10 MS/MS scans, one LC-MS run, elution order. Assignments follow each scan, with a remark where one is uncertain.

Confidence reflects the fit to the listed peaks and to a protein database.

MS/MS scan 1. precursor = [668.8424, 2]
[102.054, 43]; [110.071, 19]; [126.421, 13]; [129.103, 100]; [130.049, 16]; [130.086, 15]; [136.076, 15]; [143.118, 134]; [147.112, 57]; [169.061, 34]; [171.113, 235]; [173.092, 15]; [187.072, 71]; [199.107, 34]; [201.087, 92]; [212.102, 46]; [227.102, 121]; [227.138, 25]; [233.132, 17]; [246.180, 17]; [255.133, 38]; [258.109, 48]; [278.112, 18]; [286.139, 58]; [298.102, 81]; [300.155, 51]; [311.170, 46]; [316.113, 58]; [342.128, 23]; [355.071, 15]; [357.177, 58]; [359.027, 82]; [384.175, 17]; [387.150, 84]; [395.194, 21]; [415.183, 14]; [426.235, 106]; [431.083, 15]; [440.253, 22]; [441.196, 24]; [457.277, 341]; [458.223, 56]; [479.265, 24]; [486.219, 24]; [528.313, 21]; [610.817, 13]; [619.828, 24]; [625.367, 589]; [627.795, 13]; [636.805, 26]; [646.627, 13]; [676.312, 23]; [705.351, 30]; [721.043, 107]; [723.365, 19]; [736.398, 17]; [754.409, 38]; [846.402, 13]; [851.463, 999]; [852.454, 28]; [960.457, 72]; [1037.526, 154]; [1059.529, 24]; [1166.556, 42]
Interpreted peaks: 147.112 is y1, 246.180 is y2, 457.277 is y4, 528.313 is y5, 625.367 is y6, 754.409 is y7, 851.463 is y8, 426.235 is y8++, 1037.526 is y10, 171.113 is b2, 300.155 is b3, 357.177 is b4, 486.219 is b5, 129.103 is y1-H2O, 130.086 is y1-NH3, 440.253 is y4-NH3, 736.398 is y7-H2O, 143.118 is a2, 458.223 is a5, 169.061 is internal EG-H2O, 173.092 is internal AE-CO, 187.072 is internal EG, 199.107 is internal EP-CO, 201.087 is internal AE, 212.102 is internal PN, 227.102 is internal EP, 258.109 is internal AEG, 298.102 is internal EGE-H2O, 311.170 is internal PNV, 316.113 is internal EGE, 387.150 is internal AEGE, 395.194 is internal PEPA, 479.265 is internal PAPNV, 102.054 is Imm-E
Putative peptide: VAEGEPEPAPNVK (very strong, 99%)
Formula: C58H93N15O21
Observed mass: 1335.670 Da

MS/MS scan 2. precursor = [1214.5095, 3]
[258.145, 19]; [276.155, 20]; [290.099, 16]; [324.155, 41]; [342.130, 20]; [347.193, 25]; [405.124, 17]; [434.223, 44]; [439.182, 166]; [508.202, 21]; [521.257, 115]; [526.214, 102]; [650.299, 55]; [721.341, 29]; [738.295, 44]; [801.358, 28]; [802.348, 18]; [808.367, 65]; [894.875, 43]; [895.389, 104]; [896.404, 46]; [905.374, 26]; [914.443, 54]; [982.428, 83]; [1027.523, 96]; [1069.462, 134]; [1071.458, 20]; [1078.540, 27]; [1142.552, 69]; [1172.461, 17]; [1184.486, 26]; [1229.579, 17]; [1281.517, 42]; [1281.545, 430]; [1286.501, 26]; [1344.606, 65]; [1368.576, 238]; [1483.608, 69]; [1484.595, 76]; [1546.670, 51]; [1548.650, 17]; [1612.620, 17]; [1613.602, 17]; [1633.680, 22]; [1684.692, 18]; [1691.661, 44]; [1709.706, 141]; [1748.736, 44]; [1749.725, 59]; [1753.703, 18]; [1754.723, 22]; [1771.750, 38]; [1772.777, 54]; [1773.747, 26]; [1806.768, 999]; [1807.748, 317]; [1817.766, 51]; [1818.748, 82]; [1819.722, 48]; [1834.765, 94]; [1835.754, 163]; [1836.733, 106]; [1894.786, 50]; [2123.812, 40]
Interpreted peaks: 276.155 is y2, 347.193 is y3, 434.223 is y4, 521.257 is y5, 650.299 is y6, 721.341 is y7, 808.367 is y8, 895.389 is y9, 982.428 is y10, 1069.462 is y11, 1184.486 is y12, 1281.545 is y13, 1368.576 is y14, 1483.608 is y15, 1612.620 is y16, 1709.706 is y17, 1806.768 is y18, 801.358 is b8, 914.443 is b9, 1027.523 is b10, 1142.552 is b11, 1229.579 is b12, 1344.606 is b13, 1546.670 is b15, 1633.680 is b16, 1748.736 is b17, 1835.754 is b18, 258.145 is y2-H2O, 1691.661 is y17-H2O, 894.875 is y18-H2O++, 1817.766 is b18-H2O, 290.099 is internal SDS, 324.155 is internal PPE, 342.130 is internal PED, 405.124 is internal DSDS, 439.182 is internal PPED, 526.214 is internal PPEDS, 1749.725 is b17 13C
Putative peptide: SGGM[+15.9949]TTLHLLDSDSDSDSPPEDSPDSSSSAESSAEK (very strong, 99%)
Formula: C143H225N39O70S
Observed mass: 3640.507 Da

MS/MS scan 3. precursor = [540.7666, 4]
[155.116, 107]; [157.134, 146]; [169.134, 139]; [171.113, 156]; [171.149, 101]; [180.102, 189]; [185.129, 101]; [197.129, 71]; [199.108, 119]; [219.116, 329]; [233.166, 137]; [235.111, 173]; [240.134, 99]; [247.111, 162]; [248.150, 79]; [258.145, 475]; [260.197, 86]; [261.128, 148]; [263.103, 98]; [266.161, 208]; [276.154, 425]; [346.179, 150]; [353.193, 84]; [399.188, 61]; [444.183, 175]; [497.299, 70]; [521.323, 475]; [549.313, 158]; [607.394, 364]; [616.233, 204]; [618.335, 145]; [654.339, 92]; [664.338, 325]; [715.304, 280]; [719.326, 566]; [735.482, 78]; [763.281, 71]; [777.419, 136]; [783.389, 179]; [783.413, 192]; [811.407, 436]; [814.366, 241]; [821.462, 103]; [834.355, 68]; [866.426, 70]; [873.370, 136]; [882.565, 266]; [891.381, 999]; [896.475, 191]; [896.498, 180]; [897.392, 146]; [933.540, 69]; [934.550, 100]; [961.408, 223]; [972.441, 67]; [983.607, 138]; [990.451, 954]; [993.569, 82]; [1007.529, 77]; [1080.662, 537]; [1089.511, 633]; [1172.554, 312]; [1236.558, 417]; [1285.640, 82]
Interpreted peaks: 276.154 is y2, 719.326 is y6, 834.355 is y7, 891.381 is y8, 990.451 is y9, 1089.511 is y10, 1236.558 is y11, 266.161 is b2, 353.193 is b3, 549.313 is b5, 664.338 is b6, 811.407 is b7, 258.145 is y2-H2O, 873.370 is y8-H2O, 972.441 is y9-H2O, 1172.554 is y11-CH4SO, 1285.640 is y12-CH4SO, 248.150 is b2-H2O, 1007.529 is b9-CH4SO, 783.413 is a7, 169.134 is internal PV-CO, 197.129 is internal PV, 219.116 is internal M[+15.9949]V-CO, 247.111 is internal M[+15.9949]V, 261.128 is internal LM[+15.9949], 263.103 is internal DF, 346.179 is internal M[+15.9949]VV, 399.188 is internal SPVD, 444.183 is internal DGRD
Putative peptide: HKSPVDFLM[+15.9949]VVGDGRDDEK (very strong, 99%)
Formula: C92H146N26O32S
Observed mass: 2159.037 Da

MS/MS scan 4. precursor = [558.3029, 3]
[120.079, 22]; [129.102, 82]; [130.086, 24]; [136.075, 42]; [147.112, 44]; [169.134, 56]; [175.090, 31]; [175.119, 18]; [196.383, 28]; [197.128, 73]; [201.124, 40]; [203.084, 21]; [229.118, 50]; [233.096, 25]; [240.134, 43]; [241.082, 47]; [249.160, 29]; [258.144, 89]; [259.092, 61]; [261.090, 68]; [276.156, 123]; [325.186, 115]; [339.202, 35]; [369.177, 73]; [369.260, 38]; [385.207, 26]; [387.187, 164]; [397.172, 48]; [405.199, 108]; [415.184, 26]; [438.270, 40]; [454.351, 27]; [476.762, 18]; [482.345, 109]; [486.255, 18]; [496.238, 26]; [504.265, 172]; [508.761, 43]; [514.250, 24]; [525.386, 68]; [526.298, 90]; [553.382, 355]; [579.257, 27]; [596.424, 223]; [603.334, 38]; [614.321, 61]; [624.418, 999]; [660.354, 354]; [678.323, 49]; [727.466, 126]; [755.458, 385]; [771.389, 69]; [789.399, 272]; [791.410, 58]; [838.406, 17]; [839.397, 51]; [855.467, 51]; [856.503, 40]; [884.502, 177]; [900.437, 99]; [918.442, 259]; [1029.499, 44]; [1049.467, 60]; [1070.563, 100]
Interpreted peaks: 147.112 is y1, 276.156 is y2, 405.199 is y3, 504.265 is y4, 603.334 is y5, 660.354 is y6, 789.399 is y7, 918.442 is y8, 369.260 is b3, 482.345 is b4, 553.382 is b5, 624.418 is b6, 755.458 is b7, 884.502 is b8, 1070.563 is b10, 129.102 is y1-H2O, 130.086 is y1-NH3, 258.144 is y2-H2O, 387.187 is y3-H2O, 486.255 is y4-H2O, 771.389 is y7-H2O, 900.437 is y8-H2O, 120.079 is b2-NH3++, 454.351 is a4, 525.386 is a5, 596.424 is a6, 727.466 is a7, 856.503 is a8, 175.090 is internal AM-CO, 201.124 is internal VE-CO, 203.084 is internal AM, 229.118 is internal VE, 233.096 is internal ME-CO, 241.082 is internal EE-H2O, 259.092 is internal EE, 261.090 is internal ME, 385.207 is internal EGVV, 415.184 is internal EEGV
Putative peptide: RVILAAMEEGVVEEK (very strong, 99%)
Formula: C72H125N19O24S
Observed mass: 1671.887 Da

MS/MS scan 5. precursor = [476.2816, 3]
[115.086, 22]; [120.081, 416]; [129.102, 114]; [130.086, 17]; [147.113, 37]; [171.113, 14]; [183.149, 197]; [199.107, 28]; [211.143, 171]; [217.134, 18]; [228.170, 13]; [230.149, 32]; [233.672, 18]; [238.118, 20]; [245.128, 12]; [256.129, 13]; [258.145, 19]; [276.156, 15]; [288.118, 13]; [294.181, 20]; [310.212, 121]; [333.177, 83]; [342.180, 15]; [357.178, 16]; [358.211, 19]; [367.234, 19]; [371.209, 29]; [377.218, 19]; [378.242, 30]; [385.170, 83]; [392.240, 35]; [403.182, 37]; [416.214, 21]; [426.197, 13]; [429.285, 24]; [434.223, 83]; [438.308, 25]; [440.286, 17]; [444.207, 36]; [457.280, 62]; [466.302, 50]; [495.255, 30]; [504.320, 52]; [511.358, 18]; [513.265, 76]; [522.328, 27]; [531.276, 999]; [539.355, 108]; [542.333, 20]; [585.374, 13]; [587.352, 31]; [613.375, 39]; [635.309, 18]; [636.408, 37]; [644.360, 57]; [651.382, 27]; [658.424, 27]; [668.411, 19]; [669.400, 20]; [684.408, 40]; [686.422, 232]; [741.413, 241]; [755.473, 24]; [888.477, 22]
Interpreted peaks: 147.113 is y1, 276.156 is y2, 333.177 is y3, 434.223 is y4, 531.276 is y5, 644.360 is y6, 741.413 is y7, 371.209 is y7++, 888.477 is y8, 230.149 is b2, 440.286 is b4, 539.355 is b5, 686.422 is b6, 392.240 is b7++, 129.102 is y1-H2O, 130.086 is y1-NH3, 258.145 is y2-H2O, 416.214 is y4-H2O, 513.265 is y5-H2O, 522.328 is b5-NH3, 668.411 is b6-H2O, 669.400 is b6-NH3, 511.358 is a5, 658.424 is a6, 171.113 is internal PT-CO, 183.149 is internal PL-CO, 199.107 is internal PT, 211.143 is internal PL, 217.134 is internal FP-CO, 238.118 is internal PTG-H2O, 245.128 is internal FP, 256.129 is internal PTG, 288.118 is internal TGE, 310.212 is internal PLV, 358.211 is internal FPI, 385.170 is internal PTGE, 438.308 is internal KPLV, 457.280 is internal PLVF, 120.081 is Imm-F
Putative peptide: TKPLVFPIPTGEK (very strong, 99%)
Formula: C68H111N15O18
Observed mass: 1425.823 Da

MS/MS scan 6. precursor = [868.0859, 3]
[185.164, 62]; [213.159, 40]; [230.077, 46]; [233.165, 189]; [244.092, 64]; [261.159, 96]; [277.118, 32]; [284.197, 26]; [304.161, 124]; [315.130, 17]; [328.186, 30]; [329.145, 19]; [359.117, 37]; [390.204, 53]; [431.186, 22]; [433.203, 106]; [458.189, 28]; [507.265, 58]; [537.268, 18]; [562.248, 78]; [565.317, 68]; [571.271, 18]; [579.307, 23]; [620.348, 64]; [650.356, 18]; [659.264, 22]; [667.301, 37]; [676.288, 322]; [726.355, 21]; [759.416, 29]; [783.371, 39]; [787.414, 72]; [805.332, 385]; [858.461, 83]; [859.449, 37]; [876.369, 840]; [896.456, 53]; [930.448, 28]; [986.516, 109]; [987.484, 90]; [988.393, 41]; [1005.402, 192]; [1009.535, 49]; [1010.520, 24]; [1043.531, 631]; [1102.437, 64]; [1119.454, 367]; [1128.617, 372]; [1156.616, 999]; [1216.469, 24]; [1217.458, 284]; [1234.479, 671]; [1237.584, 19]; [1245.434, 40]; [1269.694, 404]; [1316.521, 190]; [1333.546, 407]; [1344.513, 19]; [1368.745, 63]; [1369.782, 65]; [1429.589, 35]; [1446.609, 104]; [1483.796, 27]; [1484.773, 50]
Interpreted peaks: 304.161 is y2, 433.203 is y3, 562.248 is y4, 676.288 is y5, 805.332 is y6, 876.369 is y7, 1005.402 is y8, 1119.454 is y9, 1234.479 is y10, 1333.546 is y11, 261.159 is b2, 390.204 is b3, 537.268 is b4, 650.356 is b5, 787.414 is b6, 858.461 is b7, 986.516 is b8, 1043.531 is b9, 1156.616 is b10, 1269.694 is b11, 1483.796 is b13, 659.264 is y5-NH3, 988.393 is y8-NH3, 1102.437 is y9-NH3, 1216.469 is y10-H2O, 1217.458 is y10-NH3, 1316.521 is y11-NH3, 1429.589 is y12-NH3, 233.165 is a2, 759.416 is a6, 1128.617 is a10, 185.164 is internal IV-CO, 213.159 is internal IV, 230.077 is internal DN, 244.092 is internal NE, 277.118 is internal FE, 284.197 is internal GII, 315.130 is internal NEA, 328.186 is internal IVD, 329.145 is internal VDN, 359.117 is internal DNE, 458.189 is internal VDNE
Putative peptide: LFEFLHAQGIIVDNEAENEEER (very strong, 99%)
Formula: C114H172N30O40
Observed mass: 2601.236 Da

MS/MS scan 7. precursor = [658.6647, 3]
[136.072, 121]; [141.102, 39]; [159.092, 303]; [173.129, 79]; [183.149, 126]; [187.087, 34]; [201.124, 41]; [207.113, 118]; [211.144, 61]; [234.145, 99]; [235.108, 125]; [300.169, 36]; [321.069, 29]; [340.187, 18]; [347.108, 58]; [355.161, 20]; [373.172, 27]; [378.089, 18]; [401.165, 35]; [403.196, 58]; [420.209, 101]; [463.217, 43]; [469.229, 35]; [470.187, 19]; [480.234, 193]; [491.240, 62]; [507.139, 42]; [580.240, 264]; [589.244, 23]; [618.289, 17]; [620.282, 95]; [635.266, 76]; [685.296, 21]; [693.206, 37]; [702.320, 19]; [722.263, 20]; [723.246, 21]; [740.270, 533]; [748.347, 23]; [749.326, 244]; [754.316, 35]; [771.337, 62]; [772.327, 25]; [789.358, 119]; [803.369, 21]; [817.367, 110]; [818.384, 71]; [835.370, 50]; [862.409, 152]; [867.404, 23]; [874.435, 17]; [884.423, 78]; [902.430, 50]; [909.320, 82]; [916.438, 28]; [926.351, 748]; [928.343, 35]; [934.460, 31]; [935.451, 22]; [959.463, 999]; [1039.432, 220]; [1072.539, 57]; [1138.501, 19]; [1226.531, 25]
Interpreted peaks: 491.240 is y4, 620.282 is y5, 749.326 is y6, 862.409 is y7, 959.463 is y8, 480.234 is y8++, 1072.539 is y9, 201.124 is b2, 618.289 is b6, 789.358 is b8, 771.337 is b8-H2O, 772.327 is b8-NH3, 884.423 is b9-H2O, 173.129 is a2, 340.187 is internal PLE, 469.229 is internal PLEE
Putative peptide: TVC[+57.0215]SGLNGLIPLEEMQGR (very strong, 99%)
Formula: C82H140N24O28S2
Observed mass: 1972.972 Da

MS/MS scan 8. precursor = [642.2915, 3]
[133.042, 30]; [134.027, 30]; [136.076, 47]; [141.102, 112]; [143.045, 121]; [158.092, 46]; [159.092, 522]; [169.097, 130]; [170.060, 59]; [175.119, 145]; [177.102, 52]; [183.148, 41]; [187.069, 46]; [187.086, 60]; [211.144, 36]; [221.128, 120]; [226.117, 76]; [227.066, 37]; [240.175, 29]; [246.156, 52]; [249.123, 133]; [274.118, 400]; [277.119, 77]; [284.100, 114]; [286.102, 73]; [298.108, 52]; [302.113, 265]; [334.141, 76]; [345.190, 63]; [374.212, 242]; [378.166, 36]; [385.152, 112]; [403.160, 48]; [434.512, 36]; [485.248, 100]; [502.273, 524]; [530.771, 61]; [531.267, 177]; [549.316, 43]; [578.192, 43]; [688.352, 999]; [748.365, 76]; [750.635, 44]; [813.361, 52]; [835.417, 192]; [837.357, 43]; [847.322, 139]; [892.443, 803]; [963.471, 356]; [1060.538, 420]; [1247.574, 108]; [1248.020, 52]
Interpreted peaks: 175.119 is y1, 246.156 is y2, 374.212 is y3, 502.273 is y4, 688.352 is y5, 835.417 is y6, 892.443 is y7, 963.471 is y8, 1060.538 is y9, 530.771 is y9++, 302.113 is b2, 403.160 is b3, 158.092 is y1-NH3, 485.248 is y4-NH3, 284.100 is b2-H2O, 385.152 is b3-H2O, 847.322 is b7-H2O, 274.118 is a2, 141.102 is internal PA-CO, 169.097 is internal PA, 187.069 is internal EG, 221.128 is internal TF-CO, 226.117 is internal PAG, 249.123 is internal TF, 277.119 is internal FE, 334.141 is internal FEG, 378.166 is internal TFE, 159.092 is Imm-W
Putative peptide: DWTFEGEPAGFWQQAR (very strong, 99%)
Formula: C89H117N23O26
Observed mass: 1923.853 Da

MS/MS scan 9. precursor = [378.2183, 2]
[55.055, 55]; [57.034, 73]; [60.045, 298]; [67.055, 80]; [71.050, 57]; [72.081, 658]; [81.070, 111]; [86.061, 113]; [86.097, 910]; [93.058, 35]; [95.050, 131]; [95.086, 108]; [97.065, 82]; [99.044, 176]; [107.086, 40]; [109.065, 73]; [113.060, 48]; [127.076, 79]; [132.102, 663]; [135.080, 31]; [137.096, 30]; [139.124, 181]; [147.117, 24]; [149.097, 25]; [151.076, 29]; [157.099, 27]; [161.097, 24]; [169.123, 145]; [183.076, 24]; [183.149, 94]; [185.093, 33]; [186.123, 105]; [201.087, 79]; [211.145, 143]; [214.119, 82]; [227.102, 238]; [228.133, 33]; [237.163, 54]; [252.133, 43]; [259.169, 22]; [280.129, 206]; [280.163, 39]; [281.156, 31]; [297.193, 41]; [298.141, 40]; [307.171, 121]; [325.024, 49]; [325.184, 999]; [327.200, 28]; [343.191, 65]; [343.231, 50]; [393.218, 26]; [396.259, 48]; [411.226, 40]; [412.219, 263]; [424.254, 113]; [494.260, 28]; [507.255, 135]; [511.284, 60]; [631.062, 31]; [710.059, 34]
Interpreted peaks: 201.087 is b2, 298.141 is b3, 411.226 is b4, 327.200 is y3-H2O, 183.076 is b2-H2O, 280.129 is b3-H2O, 393.218 is b4-H2O, 494.260 is b5-H2O, 86.097 is Imm-L/I
Putative peptide: AEPITPK (moderate, 70%); else none of these (very weak, 30%)
Observed mass: 754.422 Da

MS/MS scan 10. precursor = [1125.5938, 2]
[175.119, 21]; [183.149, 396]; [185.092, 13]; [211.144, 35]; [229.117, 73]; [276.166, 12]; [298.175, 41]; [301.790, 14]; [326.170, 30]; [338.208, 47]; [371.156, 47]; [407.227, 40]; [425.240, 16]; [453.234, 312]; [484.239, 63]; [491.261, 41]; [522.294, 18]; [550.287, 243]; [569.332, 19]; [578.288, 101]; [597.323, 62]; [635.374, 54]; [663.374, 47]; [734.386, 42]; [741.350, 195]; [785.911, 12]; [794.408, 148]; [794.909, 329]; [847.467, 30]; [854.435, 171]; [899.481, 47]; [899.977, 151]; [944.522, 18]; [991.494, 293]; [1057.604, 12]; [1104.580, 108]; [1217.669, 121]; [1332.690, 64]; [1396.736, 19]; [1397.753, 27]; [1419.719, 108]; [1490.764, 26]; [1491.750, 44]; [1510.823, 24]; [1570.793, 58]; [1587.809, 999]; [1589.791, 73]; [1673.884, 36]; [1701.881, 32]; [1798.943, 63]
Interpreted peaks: 175.119 is y1, 276.166 is y2, 491.261 is y4, 578.288 is y5, 741.350 is y6, 854.435 is y7, 991.494 is y8, 1104.580 is y9, 1217.669 is y10, 1332.690 is y11, 1419.719 is y12, 1490.764 is y13, 1587.809 is y14, 794.408 is y14++, 899.481 is y16++, 338.208 is b3, 453.234 is b4, 550.287 is b5, 663.374 is b6, 1396.736 is b13, 1570.793 is y14-NH3, 425.240 is a4, 522.294 is a5, 635.374 is a6, 183.149 is internal PI-CO, 211.144 is internal PI, 229.117 is internal LD, 326.170 is internal LDP, 371.156 is internal PASD, 484.239 is internal PASDL, 597.323 is internal PASDLL
Putative peptide: [-17.0265]-QILDPIPASDLLHLYSSQTR (very strong, 99%)
Formula: C101H160N26O32
Observed mass: 2249.173 Da

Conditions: The biological material was derived from Sordaria macrospora. Sample details: strain: R19027 (wild type); genotype: wild type; genome: PRJNA391581; material: mycelium; time: 7 days; medium: BMM liquid medium; method: trypsin digestion, pH 8. The proteins had been digested by trypsin.